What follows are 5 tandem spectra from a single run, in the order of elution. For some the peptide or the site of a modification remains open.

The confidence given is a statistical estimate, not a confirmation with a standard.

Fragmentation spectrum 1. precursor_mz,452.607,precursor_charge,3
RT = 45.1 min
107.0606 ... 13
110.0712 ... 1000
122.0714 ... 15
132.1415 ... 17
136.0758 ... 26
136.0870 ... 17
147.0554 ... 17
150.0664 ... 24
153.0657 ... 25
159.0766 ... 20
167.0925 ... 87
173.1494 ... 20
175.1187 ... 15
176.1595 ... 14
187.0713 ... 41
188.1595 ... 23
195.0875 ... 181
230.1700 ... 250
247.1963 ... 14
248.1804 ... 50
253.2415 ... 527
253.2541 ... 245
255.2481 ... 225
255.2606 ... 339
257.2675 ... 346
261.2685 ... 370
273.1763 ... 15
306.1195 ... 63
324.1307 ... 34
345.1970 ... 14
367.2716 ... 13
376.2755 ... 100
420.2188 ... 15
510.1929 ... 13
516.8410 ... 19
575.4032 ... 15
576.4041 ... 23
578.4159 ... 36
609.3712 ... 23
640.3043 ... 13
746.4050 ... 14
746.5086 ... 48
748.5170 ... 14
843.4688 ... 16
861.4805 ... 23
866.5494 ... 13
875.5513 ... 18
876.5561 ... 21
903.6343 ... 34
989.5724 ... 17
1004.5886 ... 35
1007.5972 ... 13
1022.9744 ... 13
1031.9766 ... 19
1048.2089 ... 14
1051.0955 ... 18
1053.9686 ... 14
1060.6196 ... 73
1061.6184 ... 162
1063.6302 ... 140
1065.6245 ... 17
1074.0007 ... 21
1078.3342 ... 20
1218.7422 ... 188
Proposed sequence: HGEEGLK(+229.16)K(+229.16), probability 99%
Formula: C54[13C]8H104N14[15N]2O17 | Monoisotopic mass: 1354.7974 Da | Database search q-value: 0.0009 | Residues whose order the peaks leave open: none
Fragment ions:
107.0606 ... 13 = n/a
110.0712 ... 1000 = imm H
122.0714 ... 15 = n/a
132.1415 ... 17 = n/a
136.0758 ... 26 = n/a
136.0870 ... 17 = n/a
147.0554 ... 17 = n/a
150.0664 ... 24 = n/a
153.0657 ... 25 = n/a
159.0766 ... 20 = n/a
167.0925 ... 87 = a2
173.1494 ... 20 = n/a
175.1187 ... 15 = n/a
176.1595 ... 14 = n/a
187.0713 ... 41 = n/a
188.1595 ... 23 = n/a
195.0875 ... 181 = b2
230.1700 ... 250 = tag ion
247.1963 ... 14 = n/a
248.1804 ... 50 = n/a
253.2415 ... 527 = n/a
253.2541 ... 245 = n/a
255.2481 ... 225 = n/a
255.2606 ... 339 = n/a
257.2675 ... 346 = n/a
261.2685 ... 370 = n/a
273.1763 ... 15 = n/a
306.1195 ... 63 = b3-H2O
324.1307 ... 34 = b3
345.1970 ... 14 = n/a
367.2716 ... 13 = y2++
376.2755 ... 100 = y1
420.2188 ... 15 = n/a
510.1929 ... 13 = b5
516.8410 ... 19 = y5++
575.4032 ... 15 = n/a
576.4041 ... 23 = n/a
578.4159 ... 36 = n/a
609.3712 ... 23 = n/a
640.3043 ... 13 = n/a
746.4050 ... 14 = n/a
746.5086 ... 48 = n/a
748.5170 ... 14 = n/a
843.4688 ... 16 = n/a
861.4805 ... 23 = n/a
866.5494 ... 13 = n/a
875.5513 ... 18 = n/a
876.5561 ... 21 = n/a
903.6343 ... 34 = y4
989.5724 ... 17 = n/a
1004.5886 ... 35 = n/a
1007.5972 ... 13 = n/a
1022.9744 ... 13 = n/a
1031.9766 ... 19 = n/a
1048.2089 ... 14 = n/a
1051.0955 ... 18 = n/a
1053.9686 ... 14 = n/a
1060.6196 ... 73 = n/a
1061.6184 ... 162 = n/a
1063.6302 ... 140 = n/a
1065.6245 ... 17 = n/a
1074.0007 ... 21 = n/a
1078.3342 ... 20 = n/a
1218.7422 ... 188 = y7

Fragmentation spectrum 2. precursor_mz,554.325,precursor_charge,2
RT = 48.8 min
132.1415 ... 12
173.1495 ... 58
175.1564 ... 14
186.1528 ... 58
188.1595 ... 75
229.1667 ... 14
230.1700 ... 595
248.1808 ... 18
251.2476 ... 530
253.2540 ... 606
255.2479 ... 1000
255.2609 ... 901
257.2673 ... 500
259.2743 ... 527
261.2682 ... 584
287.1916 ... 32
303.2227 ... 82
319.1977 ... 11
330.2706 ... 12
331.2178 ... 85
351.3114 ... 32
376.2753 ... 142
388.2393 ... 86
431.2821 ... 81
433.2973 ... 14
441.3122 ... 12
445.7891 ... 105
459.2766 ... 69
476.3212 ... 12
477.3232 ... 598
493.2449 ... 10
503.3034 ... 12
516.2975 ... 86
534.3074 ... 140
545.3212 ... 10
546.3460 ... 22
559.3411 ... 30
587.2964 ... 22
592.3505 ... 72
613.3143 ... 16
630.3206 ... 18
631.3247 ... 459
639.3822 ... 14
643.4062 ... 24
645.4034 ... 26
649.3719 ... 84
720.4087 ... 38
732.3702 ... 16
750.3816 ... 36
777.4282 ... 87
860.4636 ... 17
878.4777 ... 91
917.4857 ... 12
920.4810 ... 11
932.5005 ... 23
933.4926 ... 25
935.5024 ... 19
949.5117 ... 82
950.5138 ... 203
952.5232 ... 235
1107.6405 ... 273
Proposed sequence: (+229.16)-TGAGN(+0.98)TK(+229.16), probability 99%
Formula: C41[13C]8H84N10[15N]2O16 | Monoisotopic mass: 1106.6337 Da | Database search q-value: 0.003 | Residues whose order the peaks leave open: none
Fragment ions:
132.1415 ... 12 = n/a
173.1495 ... 58 = n/a
175.1564 ... 14 = n/a
186.1528 ... 58 = n/a
188.1595 ... 75 = n/a
229.1667 ... 14 = n/a
230.1700 ... 595 = tag ion
248.1808 ... 18 = n/a
251.2476 ... 530 = n/a
253.2540 ... 606 = n/a
255.2479 ... 1000 = n/a
255.2609 ... 901 = n/a
257.2673 ... 500 = n/a
259.2743 ... 527 = n/a
261.2682 ... 584 = n/a
287.1916 ... 32 = n/a
303.2227 ... 82 = a1
319.1977 ... 11 = n/a
330.2706 ... 12 = n/a
331.2178 ... 85 = b1
351.3114 ... 32 = n/a
376.2753 ... 142 = y1
388.2393 ... 86 = b2
431.2821 ... 81 = a3
433.2973 ... 14 = n/a
441.3122 ... 12 = n/a
445.7891 ... 105 = n/a
459.2766 ... 69 = b3
476.3212 ... 12 = n/a
477.3232 ... 598 = y2
493.2449 ... 10 = n/a
503.3034 ... 12 = n/a
516.2975 ... 86 = b4
534.3074 ... 140 = n/a
545.3212 ... 10 = precursor-H2O++
546.3460 ... 22 = n/a
559.3411 ... 30 = n/a
587.2964 ... 22 = n/a
592.3505 ... 72 = y3
613.3143 ... 16 = b5-H2O
630.3206 ... 18 = n/a
631.3247 ... 459 = b5
639.3822 ... 14 = n/a
643.4062 ... 24 = n/a
645.4034 ... 26 = n/a
649.3719 ... 84 = y4
720.4087 ... 38 = y5
732.3702 ... 16 = b6
750.3816 ... 36 = n/a
777.4282 ... 87 = y6
860.4636 ... 17 = n/a
878.4777 ... 91 = n/a
917.4857 ... 12 = n/a
920.4810 ... 11 = n/a
932.5005 ... 23 = n/a
933.4926 ... 25 = n/a
935.5024 ... 19 = n/a
949.5117 ... 82 = n/a
950.5138 ... 203 = n/a
952.5232 ... 235 = n/a
1107.6405 ... 273 = precursor

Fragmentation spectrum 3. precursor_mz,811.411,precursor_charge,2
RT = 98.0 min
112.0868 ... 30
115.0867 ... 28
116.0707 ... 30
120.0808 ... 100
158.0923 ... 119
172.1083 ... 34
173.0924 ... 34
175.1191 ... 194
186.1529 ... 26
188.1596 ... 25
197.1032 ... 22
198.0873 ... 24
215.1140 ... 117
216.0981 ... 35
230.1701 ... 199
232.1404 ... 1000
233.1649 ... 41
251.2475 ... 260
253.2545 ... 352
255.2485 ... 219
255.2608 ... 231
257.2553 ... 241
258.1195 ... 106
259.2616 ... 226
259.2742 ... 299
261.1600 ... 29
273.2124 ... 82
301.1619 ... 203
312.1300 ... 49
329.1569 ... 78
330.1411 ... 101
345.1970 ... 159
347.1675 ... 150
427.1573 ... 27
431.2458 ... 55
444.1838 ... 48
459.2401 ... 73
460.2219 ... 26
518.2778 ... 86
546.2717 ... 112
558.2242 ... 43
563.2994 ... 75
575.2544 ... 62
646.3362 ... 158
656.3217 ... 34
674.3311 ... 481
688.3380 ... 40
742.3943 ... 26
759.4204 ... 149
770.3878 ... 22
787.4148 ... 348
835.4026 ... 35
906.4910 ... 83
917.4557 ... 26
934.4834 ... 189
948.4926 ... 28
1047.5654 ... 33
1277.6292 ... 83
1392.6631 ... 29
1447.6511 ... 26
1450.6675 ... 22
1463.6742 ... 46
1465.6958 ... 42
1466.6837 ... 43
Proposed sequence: (+229.16)-DNSQLFINNN(+0.98)GR, probability 99%
Formula: C65[13C]4H109N20[15N]O24 | Monoisotopic mass: 1620.8059 Da | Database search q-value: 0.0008 | Residues whose order the peaks leave open: none
Fragment ions:
112.0868 ... 30 = imm R-NH3
115.0867 ... 28 = n/a
116.0707 ... 30 = n/a
120.0808 ... 100 = imm F
158.0923 ... 119 = y1-NH3
172.1083 ... 34 = n/a
173.0924 ... 34 = n/a
175.1191 ... 194 = y1
186.1529 ... 26 = n/a
188.1596 ... 25 = n/a
197.1032 ... 22 = n/a
198.0873 ... 24 = internal SQ-H2O
215.1140 ... 117 = y2-NH3
216.0981 ... 35 = internal SQ
230.1701 ... 199 = tag ion
232.1404 ... 1000 = y2
233.1649 ... 41 = internal LF-CO
251.2475 ... 260 = n/a
253.2545 ... 352 = n/a
255.2485 ... 219 = n/a
255.2608 ... 231 = n/a
257.2553 ... 241 = n/a
258.1195 ... 106 = n/a
259.2616 ... 226 = n/a
259.2742 ... 299 = n/a
261.1600 ... 29 = internal LF
273.2124 ... 82 = n/a
301.1619 ... 203 = n/a
312.1300 ... 49 = n/a
329.1569 ... 78 = y3-H2O
330.1411 ... 101 = y3-NH3
345.1970 ... 159 = b1
347.1675 ... 150 = y3
427.1573 ... 27 = n/a
431.2458 ... 55 = a2
444.1838 ... 48 = y4-NH3
459.2401 ... 73 = b2
460.2219 ... 26 = n/a
518.2778 ... 86 = a3
546.2717 ... 112 = b3
558.2242 ... 43 = y5-NH3
563.2994 ... 75 = n/a
575.2544 ... 62 = y5
646.3362 ... 158 = a4
656.3217 ... 34 = b4-H2O
674.3311 ... 481 = b4
688.3380 ... 40 = y6
742.3943 ... 26 = n/a
759.4204 ... 149 = a5
770.3878 ... 22 = b5-NH3
787.4148 ... 348 = b5
835.4026 ... 35 = y7
906.4910 ... 83 = a6
917.4557 ... 26 = b6-NH3
934.4834 ... 189 = b6
948.4926 ... 28 = y8
1047.5654 ... 33 = b7
1277.6292 ... 83 = y11
1392.6631 ... 29 = n/a
1447.6511 ... 26 = n/a
1450.6675 ... 22 = n/a
1463.6742 ... 46 = n/a
1465.6958 ... 42 = n/a
1466.6837 ... 43 = n/a

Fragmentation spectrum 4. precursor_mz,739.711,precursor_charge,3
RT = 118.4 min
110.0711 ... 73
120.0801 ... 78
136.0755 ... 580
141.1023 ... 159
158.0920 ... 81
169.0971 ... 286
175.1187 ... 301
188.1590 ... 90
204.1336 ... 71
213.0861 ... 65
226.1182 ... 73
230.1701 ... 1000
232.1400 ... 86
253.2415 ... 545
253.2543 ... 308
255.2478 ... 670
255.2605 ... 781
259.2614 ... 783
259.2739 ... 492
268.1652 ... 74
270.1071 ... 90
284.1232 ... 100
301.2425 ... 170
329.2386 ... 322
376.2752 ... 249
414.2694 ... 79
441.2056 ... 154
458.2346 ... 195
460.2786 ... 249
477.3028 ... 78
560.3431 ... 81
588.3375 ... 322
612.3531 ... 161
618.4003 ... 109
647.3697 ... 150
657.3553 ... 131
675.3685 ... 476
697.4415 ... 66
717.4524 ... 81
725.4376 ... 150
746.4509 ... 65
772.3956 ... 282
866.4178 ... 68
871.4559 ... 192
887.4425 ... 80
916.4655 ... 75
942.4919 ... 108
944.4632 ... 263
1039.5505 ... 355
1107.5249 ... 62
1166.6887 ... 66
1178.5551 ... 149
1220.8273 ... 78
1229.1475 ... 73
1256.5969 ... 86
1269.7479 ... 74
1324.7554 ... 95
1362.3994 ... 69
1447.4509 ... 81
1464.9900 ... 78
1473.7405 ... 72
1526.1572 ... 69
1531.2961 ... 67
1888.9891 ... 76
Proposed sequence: (+229.16)-VMQSPN(+0.98)GYAPAVNSIPEGR, probability 95%
Formula: C93[13C]4H154N25[15N]O31S | Monoisotopic mass: 2216.1099 Da | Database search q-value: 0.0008 | Residues whose order the peaks leave open: P5-N6, N13-I15, P16-E17
Fragment ions:
110.0711 ... 73 = n/a
120.0801 ... 78 = n/a
136.0755 ... 580 = imm Y
141.1023 ... 159 = n/a
158.0920 ... 81 = y1-NH3
169.0971 ... 286 = n/a
175.1187 ... 301 = y1
188.1590 ... 90 = n/a
204.1336 ... 71 = n/a
213.0861 ... 65 = n/a
226.1182 ... 73 = n/a
230.1701 ... 1000 = tag ion
232.1400 ... 86 = y2
253.2415 ... 545 = n/a
253.2543 ... 308 = n/a
255.2478 ... 670 = n/a
255.2605 ... 781 = n/a
259.2614 ... 783 = n/a
259.2739 ... 492 = n/a
268.1652 ... 74 = internal PAV
270.1071 ... 90 = internal PN(+0.98)G
284.1232 ... 100 = internal PEG
301.2425 ... 170 = a1
329.2386 ... 322 = b1
376.2752 ... 249 = n/a
414.2694 ... 79 = n/a
441.2056 ... 154 = y4-NH3
458.2346 ... 195 = y4
460.2786 ... 249 = b2
477.3028 ... 78 = n/a
560.3431 ... 81 = a3
588.3375 ... 322 = b3
612.3531 ... 161 = n/a
618.4003 ... 109 = n/a
647.3697 ... 150 = a4
657.3553 ... 131 = b4-H2O
675.3685 ... 476 = b4
697.4415 ... 66 = n/a
717.4524 ... 81 = n/a
725.4376 ... 150 = n/a
746.4509 ... 65 = n/a
772.3956 ... 282 = y7
866.4178 ... 68 = n/a
871.4559 ... 192 = y8
887.4425 ... 80 = b6
916.4655 ... 75 = n/a
942.4919 ... 108 = y9
944.4632 ... 263 = b7
1039.5505 ... 355 = y10
1107.5249 ... 62 = b8
1166.6887 ... 66 = n/a
1178.5551 ... 149 = b9
1220.8273 ... 78 = n/a
1229.1475 ... 73 = n/a
1256.5969 ... 86 = n/a
1269.7479 ... 74 = n/a
1324.7554 ... 95 = n/a
1362.3994 ... 69 = n/a
1447.4509 ... 81 = n/a
1464.9900 ... 78 = n/a
1473.7405 ... 72 = n/a
1526.1572 ... 69 = n/a
1531.2961 ... 67 = n/a
1888.9891 ... 76 = n/a

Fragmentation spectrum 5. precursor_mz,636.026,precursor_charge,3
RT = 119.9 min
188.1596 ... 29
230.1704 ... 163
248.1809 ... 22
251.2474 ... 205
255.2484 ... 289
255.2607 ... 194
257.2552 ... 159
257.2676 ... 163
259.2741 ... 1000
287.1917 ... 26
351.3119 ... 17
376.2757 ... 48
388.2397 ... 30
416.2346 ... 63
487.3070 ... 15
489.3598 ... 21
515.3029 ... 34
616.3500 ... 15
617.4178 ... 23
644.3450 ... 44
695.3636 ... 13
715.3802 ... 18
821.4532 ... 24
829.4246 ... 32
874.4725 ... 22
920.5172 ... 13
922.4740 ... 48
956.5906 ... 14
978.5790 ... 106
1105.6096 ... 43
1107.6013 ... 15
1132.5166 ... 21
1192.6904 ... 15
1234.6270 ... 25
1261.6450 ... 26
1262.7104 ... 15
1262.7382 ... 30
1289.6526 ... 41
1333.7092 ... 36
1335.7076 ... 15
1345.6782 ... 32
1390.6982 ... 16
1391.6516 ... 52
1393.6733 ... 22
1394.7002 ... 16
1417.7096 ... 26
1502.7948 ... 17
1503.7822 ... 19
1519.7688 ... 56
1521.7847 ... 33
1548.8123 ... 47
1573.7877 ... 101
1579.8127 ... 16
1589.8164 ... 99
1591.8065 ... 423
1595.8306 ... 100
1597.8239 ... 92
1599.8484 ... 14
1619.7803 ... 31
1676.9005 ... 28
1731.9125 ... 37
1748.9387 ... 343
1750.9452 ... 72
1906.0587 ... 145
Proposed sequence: (+229.16)-GEVEANVPLEQIK(+229.16) + a sodium ion in place of a proton (+21.982 Da) (site open), probability 40% / something unlisted, probability 60%
Fragment ions:
188.1596 ... 29 = n/a
230.1704 ... 163 = tag ion
248.1809 ... 22 = n/a
251.2474 ... 205 = n/a
255.2484 ... 289 = n/a
255.2607 ... 194 = n/a
257.2552 ... 159 = n/a
257.2676 ... 163 = n/a
259.2741 ... 1000 = n/a
287.1917 ... 26 = b1
351.3119 ... 17 = n/a
376.2757 ... 48 = y1
388.2397 ... 30 = a2
416.2346 ... 63 = b2
487.3070 ... 15 = a3
489.3598 ... 21 = y2
515.3029 ... 34 = b3
616.3500 ... 15 = a4
617.4178 ... 23 = y3
644.3450 ... 44 = b4
695.3636 ... 13 = n/a
715.3802 ... 18 = b5
821.4532 ... 24 = n/a
829.4246 ... 32 = b6
874.4725 ... 22 = n/a
920.5172 ... 13 = n/a
922.4740 ... 48 = n/a
956.5906 ... 14 = n/a
978.5790 ... 106 = y6
1105.6096 ... 43 = n/a
1107.6013 ... 15 = n/a
1132.5166 ... 21 = n/a
1192.6904 ... 15 = n/a
1234.6270 ... 25 = n/a
1261.6450 ... 26 = n/a
1262.7104 ... 15 = n/a
1262.7382 ... 30 = y9
1289.6526 ... 41 = b10
1333.7092 ... 36 = n/a
1335.7076 ... 15 = n/a
1345.6782 ... 32 = n/a
1390.6982 ... 16 = n/a
1391.6516 ... 52 = n/a
1393.6733 ... 22 = n/a
1394.7002 ... 16 = n/a
1417.7096 ... 26 = b11
1502.7948 ... 17 = n/a
1503.7822 ... 19 = n/a
1519.7688 ... 56 = n/a
1521.7847 ... 33 = n/a
1548.8123 ... 47 = n/a
1573.7877 ... 101 = n/a
1579.8127 ... 16 = n/a
1589.8164 ... 99 = n/a
1591.8065 ... 423 = n/a
1595.8306 ... 100 = n/a
1597.8239 ... 92 = n/a
1599.8484 ... 14 = n/a
1619.7803 ... 31 = n/a
1676.9005 ... 28 = n/a
1731.9125 ... 37 = n/a
1748.9387 ... 343 = n/a
1750.9452 ... 72 = n/a
1906.0587 ... 145 = precursor

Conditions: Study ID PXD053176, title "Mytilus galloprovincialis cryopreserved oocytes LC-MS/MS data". Organism of origin: Mytilus galloprovincialis. The peptides result from digestion with trypsin. The experiment used LTQ Orbitrap Elite as its mass spectrometer.